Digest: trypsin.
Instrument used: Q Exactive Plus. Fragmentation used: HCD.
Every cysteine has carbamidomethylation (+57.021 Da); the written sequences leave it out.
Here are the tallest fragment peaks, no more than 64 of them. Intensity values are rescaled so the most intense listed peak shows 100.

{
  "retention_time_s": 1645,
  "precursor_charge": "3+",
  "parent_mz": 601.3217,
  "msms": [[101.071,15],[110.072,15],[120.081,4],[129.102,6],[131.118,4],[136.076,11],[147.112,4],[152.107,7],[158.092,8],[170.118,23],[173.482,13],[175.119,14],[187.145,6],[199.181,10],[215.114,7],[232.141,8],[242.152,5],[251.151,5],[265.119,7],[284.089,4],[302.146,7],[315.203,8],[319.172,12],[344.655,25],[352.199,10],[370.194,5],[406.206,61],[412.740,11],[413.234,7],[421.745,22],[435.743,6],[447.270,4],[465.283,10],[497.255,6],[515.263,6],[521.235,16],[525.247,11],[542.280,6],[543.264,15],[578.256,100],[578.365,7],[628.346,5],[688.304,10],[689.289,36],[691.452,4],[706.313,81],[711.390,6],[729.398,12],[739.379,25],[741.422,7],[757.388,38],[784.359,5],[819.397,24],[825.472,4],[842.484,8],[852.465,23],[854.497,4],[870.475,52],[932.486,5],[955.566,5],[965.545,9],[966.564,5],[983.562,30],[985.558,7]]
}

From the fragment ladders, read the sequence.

The precursor sits at m/z 601.3217 with charge 3+, so the neutral mass is 1800.943 Da.

Beginning at water plus a proton (19.018), read the y ions from the C-terminus:
y1 175.119: +156.101 = R
y2 232.141: +57.022 = G
y3 319.172: +87.031 = S
y4 406.206: +87.034 = S
y5 521.235: +115.029 = D
y6 578.256: +57.021 = G
y7 706.313: +128.057 = Q
y8 819.397: +113.084 = L/I
y9 932.486: +113.089 = L/I
Beyond the last y ion, up to the whole peptide (MH+): 869.46 = a gap, left open

b ions read from the N-terminal end; the starting point is a proton (1.007):
b ion 543.264: +542.257 = a gap, left open
b ion 757.388: +214.124 = a gap that fits L/I + T (order open)
b ion 870.475: +113.087 = L/I
b ion 983.562: +113.087 = L/I

The steps fix [gap 542.257][gap 214.124]LLLQGDSSGR, where a mass stands for residues that they leave open. L = Leu or Ile.

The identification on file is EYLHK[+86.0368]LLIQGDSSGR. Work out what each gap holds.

The gap of 542.257 is EYLH, calculated 542.249.
The gap of 214.124 is K[+86.0368], calculated 214.132.
The peptide's calculated mass is 1800.937 Da.

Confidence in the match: strong
Fragment annotation:
m/z 175.119: y1
m/z 232.141: y2
m/z 319.172: y3
m/z 406.206: y4
m/z 521.235: y5
m/z 578.256: y6
m/z 706.313: y7
m/z 819.397: y8
m/z 932.486: y9
m/z 543.264: b4
m/z 757.388: b5
m/z 870.475: b6
m/z 435.743: b6^2+
m/z 983.562: b7
m/z 158.092: y1-NH3
m/z 215.114: y2-NH3
m/z 302.146: y3-NH3
m/z 688.304: y7-H2O
m/z 689.289: y7-NH3
m/z 344.655: y7-H2O^2+
m/z 525.247: b4-H2O
m/z 739.379: b5-H2O
m/z 370.194: b5-H2O^2+
m/z 852.465: b6-H2O
m/z 965.545: b7-H2O
m/z 265.119: a2
m/z 515.263: a4
m/z 729.398: a5
m/z 842.484: a6
m/z 955.566: a7
m/z 242.152: int(IQ)
m/z 251.151: int(LH)
m/z 352.199: int(HK[+86.0368])
m/z 465.283: int(LHK[+86.0368])
m/z 578.365: int(LHK[+86.0368]L)
m/z 628.346: int(YLHK[+86.0368])
m/z 101.071: Imm-Q
m/z 110.072: Imm-H
m/z 136.076: Imm-Y